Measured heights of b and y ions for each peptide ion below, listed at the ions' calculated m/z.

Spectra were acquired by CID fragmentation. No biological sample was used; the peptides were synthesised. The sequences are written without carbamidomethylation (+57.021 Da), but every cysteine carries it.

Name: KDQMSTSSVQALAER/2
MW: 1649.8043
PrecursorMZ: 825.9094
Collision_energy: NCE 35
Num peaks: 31
244.129 9 b2
304.162 6 y2
372.188 3 b3
375.199 31 y3
488.283 17 y4
503.228 6 b4
531.283 3 y10++
559.320 31 y5
590.260 9 b5
640.319 3 y12++
674.332 6 b13++
687.378 43 y6
691.308 9 b6
704.348 6 y13++
761.862 9 y14++
778.340 9 b7
786.447 31 y7
865.372 6 b8
873.479 46 y8
960.511 69 y9
964.440 14 b9
1061.559 60 y10
1092.499 9 b10
1148.591 100 y11
1163.536 6 b11
1276.620 14 b12
1279.631 34 y12
1347.657 6 b13
1407.690 23 y13
1476.700 14 b14
1522.717 26 y14

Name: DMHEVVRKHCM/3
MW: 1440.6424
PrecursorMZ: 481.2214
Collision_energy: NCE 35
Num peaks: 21
150.058 1 y1
247.075 4 b2
310.089 11 y2
356.160 4 b6++
366.176 4 y5++
384.134 7 b3
415.710 4 y6++
434.211 2 b7++
465.244 55 y7++
498.258 16 b8++
513.176 5 b4
529.765 22 y8++
566.788 5 b9++
575.243 6 y4
598.295 100 y9++
612.245 6 b5
646.803 20 b10++
663.815 8 y10++
711.313 2 b6
929.481 1 y7
995.509 1 b8

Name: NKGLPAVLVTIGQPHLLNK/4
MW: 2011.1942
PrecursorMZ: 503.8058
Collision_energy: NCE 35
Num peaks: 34
243.145 2 b2
244.166 9 y4++
261.156 3 y2
340.708 13 b7++
361.221 6 y6++
374.240 4 y3
397.250 44 b8++
407.243 17 y11+++
413.251 5 b4
425.251 10 y7++
444.938 25 y12+++
446.784 74 b9++
453.761 100 y8++
477.961 8 y13+++
487.324 6 y4
497.308 14 b10++
510.303 8 b5
533.991 3 y15+++
553.850 19 b11++
560.827 76 y10++
571.686 17 y16+++
581.341 11 b6
582.361 17 b12++
584.689 2 b17+++
590.693 4 y17+++
610.362 62 y11++
624.383 3 y5
646.390 5 b13++
666.904 23 y12++
680.409 23 b7
721.436 5 y6
793.493 14 b8
857.025 3 y16++
906.516 1 y8

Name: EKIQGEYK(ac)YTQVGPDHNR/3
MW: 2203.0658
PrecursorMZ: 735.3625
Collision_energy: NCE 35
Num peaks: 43
213.614 1 y3++
258.145 3 b2
289.162 5 y2
319.654 7 y5++
348.165 17 y6++
371.229 10 b3
397.699 6 y7++
426.221 18 y3
461.728 3 y8++
499.287 4 b4
509.764 2 b8++
512.252 13 y9++
541.248 3 y4
556.309 4 b5
591.295 4 b9++
593.784 12 y10++
638.300 38 y5
641.819 8 b10++
678.836 12 y11++
685.352 4 b6
695.322 85 y6
705.849 10 b11++
755.383 5 b12++
760.368 21 y12++
783.894 2 b13++
794.390 32 y7
824.889 9 y13++
832.420 1 b14++
848.415 3 b7
853.400 69 y14++
889.933 2 b15++
917.429 45 y15++
922.449 9 y8
958.463 4 b16++
973.971 100 y16++
1015.484 5 b17++
1018.520 6 b8
1023.497 9 y9
1181.584 4 b9
1186.560 4 y10
1282.631 2 b10
1410.690 3 b11
1509.758 3 b12

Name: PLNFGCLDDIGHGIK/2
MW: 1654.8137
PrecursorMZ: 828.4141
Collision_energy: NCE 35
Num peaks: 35
260.197 1 y2
317.218 12 y3
325.187 24 b3
370.208 1 y7++
427.722 3 y8++
454.277 10 y4
472.255 12 b4
484.264 10 y9++
511.299 34 y5
529.277 8 b5
564.279 5 y10++
592.790 13 y11++
624.383 80 y6
666.324 10 y12++
670.309 9 b12++
689.308 13 b6
698.819 22 b13++
723.346 67 y13++
739.410 49 y7
755.361 34 b14++
779.888 35 y14++
802.392 18 b7
854.437 45 y8
917.419 33 b8
967.521 38 y9
1032.446 59 b9
1127.551 38 y10
1145.530 13 b10
1184.573 100 y11
1202.551 4 b11
1331.641 43 y12
1339.610 30 b12
1396.631 5 b13
1445.684 20 y13
1509.715 11 b14

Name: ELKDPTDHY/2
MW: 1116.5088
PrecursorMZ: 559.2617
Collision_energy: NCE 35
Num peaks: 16
182.081 2 y1
243.134 2 b2
319.140 13 y2
371.229 4 b3
434.167 3 y3
438.198 25 y7++
468.725 100 b8++
486.256 24 b4
494.740 38 y8++
535.215 2 y4
632.267 81 y5
684.356 1 b6
747.294 30 y6
799.383 7 b7
875.389 9 y7
936.442 2 b8

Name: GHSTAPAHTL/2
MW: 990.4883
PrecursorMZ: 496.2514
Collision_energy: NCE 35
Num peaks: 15
195.088 84 b2
233.150 11 y2
282.120 26 b3
370.208 11 y3
380.180 47 b8++
383.167 5 b4
399.211 5 y8++
430.704 89 b9++
454.204 37 b5
538.298 63 y5
609.336 16 y6
622.294 11 b7
710.383 58 y7
759.353 16 b8
797.415 100 y8

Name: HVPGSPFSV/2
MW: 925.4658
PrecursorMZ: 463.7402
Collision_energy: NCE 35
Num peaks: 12
205.118 23 y2
237.135 16 b2
288.150 3 b6++
352.187 1 y3
361.685 8 b7++
391.209 8 b4
405.201 100 b8++
449.239 30 y4
478.241 27 b5
690.346 14 y7
722.362 43 b7
809.394 23 b8

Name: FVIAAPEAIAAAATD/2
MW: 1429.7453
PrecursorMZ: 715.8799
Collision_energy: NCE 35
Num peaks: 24
235.092 9 y2
247.144 12 b2
306.130 12 y3
360.228 14 b3
377.167 9 y4
431.265 16 b4
448.204 12 y5
502.302 71 b5
519.241 54 y6
599.355 70 b6
632.325 20 y7
703.362 11 y8
728.398 2 b7
799.435 18 b8
832.405 4 y9
912.519 100 b9
929.457 91 y10
983.556 29 b10
1000.495 25 y11
1054.593 39 b11
1071.532 23 y12
1125.630 34 b12
1184.616 12 y13
1196.667 36 b13

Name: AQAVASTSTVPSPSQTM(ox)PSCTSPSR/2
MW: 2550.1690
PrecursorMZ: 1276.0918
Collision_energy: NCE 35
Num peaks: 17
441.246 1 b5
629.325 4 b7
817.405 2 b9
818.359 2 y15++
891.399 17 y8
916.473 7 b10
1038.434 3 y9
1091.491 2 y21++
1139.482 3 y10
1240.573 2 y24++
1451.625 9 y13
1538.657 2 y14
1635.710 100 y15
1660.785 4 b17
1734.779 6 y16
1835.826 2 y17
1922.858 3 y18

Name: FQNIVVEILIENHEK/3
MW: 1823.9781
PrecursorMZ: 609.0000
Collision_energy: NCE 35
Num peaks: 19
276.134 11 b2
385.196 1 y6++
390.177 2 b3
441.738 2 y7++
503.261 2 b4
527.257 3 y4
562.801 3 y9++
602.330 1 b5
656.300 6 y5
661.869 12 y11++
718.411 10 y12++
769.384 8 y6
775.433 100 y13++
830.441 10 b7
839.944 8 b14++
882.468 5 y7
943.525 3 b8
995.552 2 y8
1056.609 1 b9

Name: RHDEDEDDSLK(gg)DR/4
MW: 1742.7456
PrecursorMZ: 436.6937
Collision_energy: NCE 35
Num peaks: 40
147.587 2 b2++
175.119 11 y1
205.101 6 b3++
244.805 4 y5+++
266.646 19 y3++
269.622 10 b4++
290.146 41 y2
294.167 14 b2
299.783 1 b7+++
323.188 19 y4++
327.136 17 b5++
338.125 4 b8+++
366.704 35 y5++
367.136 19 b9+++
391.657 9 b6++
402.846 1 y9+++
404.830 2 b10+++
424.217 26 y6++
449.170 39 b7++
481.731 3 y7++
484.202 3 y11+++
485.543 12 b11+++
506.684 93 b8++
523.885 12 b12+++
529.889 3 y12+++
532.284 100 y3
538.237 24 b4
546.252 2 y8++
550.200 76 b9++
603.765 13 y9++
606.742 9 b10++
645.368 8 y4
653.264 5 b5
668.287 2 y10++
725.800 1 y11++
732.400 1 y5
782.306 3 b6
897.333 2 b7
1012.360 2 b8
1099.392 1 b9

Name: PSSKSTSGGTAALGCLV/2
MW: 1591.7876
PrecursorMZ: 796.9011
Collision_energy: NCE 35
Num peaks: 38
231.170 3 y2
272.124 2 b3
391.201 6 y3
400.219 13 b4
445.714 3 b10++
448.222 8 y4
481.233 2 b11++
487.251 10 b5
516.751 6 b12++
561.307 23 y5
573.293 7 b13++
588.299 12 b6
601.804 6 b14++
632.344 21 y6
661.343 4 y14++
675.331 30 b7
681.820 18 b15++
703.381 15 y7
704.859 14 y15++
732.352 12 b8
738.362 35 b16++
748.375 3 y16++
789.374 6 b9
804.428 1 y8
861.450 6 y9
890.421 25 b10
918.471 15 y10
961.458 50 b11
1005.503 16 y11
1032.496 78 b12
1106.551 7 y12
1145.580 100 b13
1193.583 8 y13
1202.601 25 b14
1321.678 3 y14
1362.632 7 b15
1408.710 5 y15
1495.742 1 y16

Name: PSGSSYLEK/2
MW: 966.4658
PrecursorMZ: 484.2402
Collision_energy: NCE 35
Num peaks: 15
147.113 3 y1
185.092 17 b2
242.114 2 b3
276.155 4 y2
276.655 2 y4++
329.146 3 b4
389.239 3 y3
552.303 4 y4
579.241 3 b6
639.335 10 y5
692.325 4 b7
726.367 9 y6
783.388 100 y7
821.368 8 b8
870.420 92 y8